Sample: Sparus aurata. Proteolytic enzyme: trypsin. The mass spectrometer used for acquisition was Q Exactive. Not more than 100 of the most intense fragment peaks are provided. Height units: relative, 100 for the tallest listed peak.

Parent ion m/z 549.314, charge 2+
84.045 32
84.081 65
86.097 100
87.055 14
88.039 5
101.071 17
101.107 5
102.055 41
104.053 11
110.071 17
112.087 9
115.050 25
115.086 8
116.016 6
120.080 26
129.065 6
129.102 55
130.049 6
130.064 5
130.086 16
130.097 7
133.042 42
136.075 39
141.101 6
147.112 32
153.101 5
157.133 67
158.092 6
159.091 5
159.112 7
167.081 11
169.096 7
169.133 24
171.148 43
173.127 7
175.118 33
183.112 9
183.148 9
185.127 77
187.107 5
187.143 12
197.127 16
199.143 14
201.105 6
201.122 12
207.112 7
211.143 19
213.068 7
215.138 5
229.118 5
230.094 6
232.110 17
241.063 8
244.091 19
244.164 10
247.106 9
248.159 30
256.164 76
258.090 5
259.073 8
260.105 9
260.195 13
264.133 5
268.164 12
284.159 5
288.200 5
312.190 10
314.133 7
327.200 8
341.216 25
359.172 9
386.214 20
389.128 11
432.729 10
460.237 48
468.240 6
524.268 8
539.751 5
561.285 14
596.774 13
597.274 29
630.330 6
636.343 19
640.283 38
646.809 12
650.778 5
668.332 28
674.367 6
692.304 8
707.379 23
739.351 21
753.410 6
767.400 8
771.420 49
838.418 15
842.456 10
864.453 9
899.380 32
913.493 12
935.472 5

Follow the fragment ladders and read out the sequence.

The neutral mass of the precursor (m/z 549.314, 2+) is 1096.613 Da.

The y ions, taken from the C-terminus, build up from water plus a proton (19.018):
y1 147.112: +128.094 = K
y2 248.159: +101.047 = T
y4 460.237: +212.078 = a gap, perhaps D + P
y5 561.285: +101.048 = T
y6 674.367: +113.082 = L/I
y7 771.420: +97.053 = P
y8 842.456: +71.036 = A
y9 913.493: +71.037 = A
Between the last y ion and the whole peptide (MH+): 184.13 = a gap, perhaps A + L/I

b series, read from the N-terminus, starting from a proton (1.007):
b2 185.127: +184.120 = a gap, perhaps A + L/I
b3 256.164: +71.037 = A
b4 327.200: +71.036 = A

Partial sequence: [184.120 Da]AAPLT[212.078 Da]TK. Each L may be isoleucine.

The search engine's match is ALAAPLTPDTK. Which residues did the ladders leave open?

- AL: calculated 184.121, observed 184.120
- PD: calculated 212.080, observed 212.078
Its calculated mass is 1096.613 Da, and the precursor gives 1096.613.

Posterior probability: 0.99
Annotated peaks: 86.097 is L/I immonium | 185.127 is b2+ | 256.164 is b3+ | 157.133 is a2+ | 84.081 is K-NH3 immonium | 129.102 is y1-H2O+ | 771.420 is y7+ | 460.237 is y4+ | 147.112 is y1+ | 248.159 is y2+ | 386.214 is y7++ | 130.086 is y1-NH3+ | 561.285 is y5+ | 913.493 is y9+ | 842.456 is y8+ | 312.190 is PLT internal | 327.200 is b4+ | 524.268 is PLTPD internal | 314.133 is TPD internal | 753.410 is y7-H2O+ | 674.367 is y6+ | 88.039 is D immonium | 101.107 is K immonium
Looks chimeric with: VVC[+57.0215]VGMNYR (2+, m/z 549.26): 175.118 is y1+ | 199.143 is b2+ | 359.172 is b3+ | 640.283 is y5+ | 739.351 is y6+ | 899.380 is y7+